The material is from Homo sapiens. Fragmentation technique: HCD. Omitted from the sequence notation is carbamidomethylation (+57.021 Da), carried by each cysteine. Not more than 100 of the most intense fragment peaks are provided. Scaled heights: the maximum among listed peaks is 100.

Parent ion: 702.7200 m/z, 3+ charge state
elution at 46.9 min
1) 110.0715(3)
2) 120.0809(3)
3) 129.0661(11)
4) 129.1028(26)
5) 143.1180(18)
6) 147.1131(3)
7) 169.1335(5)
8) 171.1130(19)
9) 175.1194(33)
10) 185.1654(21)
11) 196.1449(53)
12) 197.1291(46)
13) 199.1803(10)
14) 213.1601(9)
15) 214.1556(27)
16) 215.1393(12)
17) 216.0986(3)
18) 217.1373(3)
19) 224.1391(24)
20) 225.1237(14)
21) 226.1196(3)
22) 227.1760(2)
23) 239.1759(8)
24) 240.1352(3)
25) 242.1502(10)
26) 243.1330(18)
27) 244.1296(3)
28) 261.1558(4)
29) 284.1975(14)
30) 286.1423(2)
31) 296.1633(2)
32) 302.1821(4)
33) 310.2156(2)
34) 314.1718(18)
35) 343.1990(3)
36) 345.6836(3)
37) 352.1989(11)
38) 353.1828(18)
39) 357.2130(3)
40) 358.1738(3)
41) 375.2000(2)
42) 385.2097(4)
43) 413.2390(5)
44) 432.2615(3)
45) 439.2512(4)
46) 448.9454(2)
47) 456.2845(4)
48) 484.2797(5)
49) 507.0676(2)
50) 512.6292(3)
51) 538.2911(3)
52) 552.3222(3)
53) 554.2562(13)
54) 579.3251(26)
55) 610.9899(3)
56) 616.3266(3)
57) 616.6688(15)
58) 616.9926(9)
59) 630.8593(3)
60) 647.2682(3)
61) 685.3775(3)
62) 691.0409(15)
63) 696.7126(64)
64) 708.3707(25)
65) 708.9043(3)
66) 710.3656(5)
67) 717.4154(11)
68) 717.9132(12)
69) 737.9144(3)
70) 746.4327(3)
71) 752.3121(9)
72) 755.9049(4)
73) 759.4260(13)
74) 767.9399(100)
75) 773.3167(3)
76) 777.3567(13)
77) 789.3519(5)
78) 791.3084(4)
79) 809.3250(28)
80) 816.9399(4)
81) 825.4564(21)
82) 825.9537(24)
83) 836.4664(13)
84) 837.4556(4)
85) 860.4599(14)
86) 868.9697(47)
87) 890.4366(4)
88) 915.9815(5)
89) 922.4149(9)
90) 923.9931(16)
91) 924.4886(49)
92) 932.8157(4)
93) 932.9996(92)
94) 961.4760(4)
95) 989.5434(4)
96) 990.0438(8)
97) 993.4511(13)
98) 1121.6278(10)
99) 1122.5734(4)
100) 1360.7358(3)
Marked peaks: y1 (175.12), y3 (432.26), y4 (579.33), y5 (708.37), y6 (836.47), y9 (1121.63), y12++ (717.42), y13++ (767.94), y14++ (825.46), y15++ (868.97), y16++ (933.00), y17++ (989.54), b2 (242.15), y5-H2O++ (345.68), y9-H2O++ (552.32), y10-NH3++ (630.86), y12-NH3++ (708.90), y13-NH3++ (759.43), y14-NH3++ (816.94), y15-NH3++ (860.46), y16-H2O++ (923.99), y16-NH3++ (924.49), b2-H2O (224.14), b2-NH3 (225.12), b3-H2O (352.20), b3-NH3 (353.18), b5-H2O (554.26), b14-NH3++ (755.90), a2 (214.16), precursor-H2O+++ (696.71), int(TL-H2O) (197.13), int(TL) (215.14), int(QS) (216.10), immonium F (120.08), y12++ 13C (717.91), y14++ 13C (825.95), y17++ 13C (990.04)
Shortlist:
  QIQSDTGVRATLKEFKER [fairly confident]
PTMs: none; Monoisotopic mass: 2105.1229 Da; Intensity explained: 62%; Cleavages seen: 12 of 17; Protein match: Serine hydroxymethyltransferase, cytosolic (SHMT1, P34896); Location: 434-451; Species: Homo sapiens; Order taken from the database: G7-R9, A10-L12, K16-E17